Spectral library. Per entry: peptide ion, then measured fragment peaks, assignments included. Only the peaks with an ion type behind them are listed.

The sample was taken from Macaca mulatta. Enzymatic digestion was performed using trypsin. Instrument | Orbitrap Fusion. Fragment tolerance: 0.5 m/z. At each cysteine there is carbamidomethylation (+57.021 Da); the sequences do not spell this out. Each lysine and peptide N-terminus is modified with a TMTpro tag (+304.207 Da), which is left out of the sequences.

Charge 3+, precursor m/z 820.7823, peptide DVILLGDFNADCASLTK
(451.28 34) = y1
(452.20 5) = y1 M+1
(552.31 100) = y2
(632.34 15) = b3
(647.36 6) = y3-H2O
(665.35 16) = y3
(681.79 21) = b10++
(734.41 8) = y4-H2O
(745.48 18) = b4
(746.41 6) = b4 M+1
(752.48 19) = y4
(753.44 9) = y4 M+1
(854.89 12) = b13++
(858.56 40) = b5 or y13++
(889.37 25) = b14-H2O++
(898.47 9) = b14++
(945.93 58) = b15-H2O++
(996.47 4) = b16-H2O++
(1005.46 31) = b16++
(1098.60 5) = y7
(1177.69 5) = b8
(1291.65 4) = b9
(1362.73 7) = b10
Posterior probability: 0.99